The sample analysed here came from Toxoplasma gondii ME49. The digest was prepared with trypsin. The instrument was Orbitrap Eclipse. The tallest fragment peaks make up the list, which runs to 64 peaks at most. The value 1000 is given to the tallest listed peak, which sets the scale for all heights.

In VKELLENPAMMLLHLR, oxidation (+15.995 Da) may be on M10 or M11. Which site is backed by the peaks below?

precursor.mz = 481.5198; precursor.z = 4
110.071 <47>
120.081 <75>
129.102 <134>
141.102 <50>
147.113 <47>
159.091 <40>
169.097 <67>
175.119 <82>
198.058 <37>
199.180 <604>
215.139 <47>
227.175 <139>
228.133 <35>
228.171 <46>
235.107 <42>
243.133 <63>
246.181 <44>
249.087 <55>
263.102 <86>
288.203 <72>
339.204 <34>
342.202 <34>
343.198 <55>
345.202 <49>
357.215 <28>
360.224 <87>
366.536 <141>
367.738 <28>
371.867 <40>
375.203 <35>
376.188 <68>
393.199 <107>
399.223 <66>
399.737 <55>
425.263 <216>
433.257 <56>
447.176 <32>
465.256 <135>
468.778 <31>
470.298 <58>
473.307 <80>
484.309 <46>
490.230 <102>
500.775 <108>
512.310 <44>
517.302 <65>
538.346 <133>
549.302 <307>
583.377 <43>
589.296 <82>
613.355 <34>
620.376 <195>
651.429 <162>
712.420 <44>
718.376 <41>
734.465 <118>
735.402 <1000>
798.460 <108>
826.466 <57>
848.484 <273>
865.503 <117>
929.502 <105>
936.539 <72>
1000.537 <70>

When tested against y6++ at 399.737 and y6 at 798.460, the placement at M11 holds and the placement at M10 does not. Assigned site M11: VKELLENPAMM[+15.9949]LLHLR.

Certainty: near certain, 98%
Fragment matches:
110.071 → immonium H
175.119 → y1
228.171 → b2
288.203 → y2
339.204 → b3-H2O
357.215 → b3
366.536 → y9+++
367.738 → y6-CH4SO++
399.737 → y6++
425.263 → y3
433.257 → y7-CH4SO++
447.176 → PAMM[+15.9949] internal
465.256 → y7++
468.778 → y8-CH4SO++
470.298 → b4
500.775 → y8++
517.302 → y9-CH4SO++
538.346 → y4
549.302 → y9++
583.377 → b5
651.429 → y5
712.420 → b6
718.376 → y12-H2O++
734.465 → y6-CH4SO
798.460 → y6
826.466 → b7
865.503 → y7-CH4SO
929.502 → y7
936.539 → y8-CH4SO
1000.537 → y8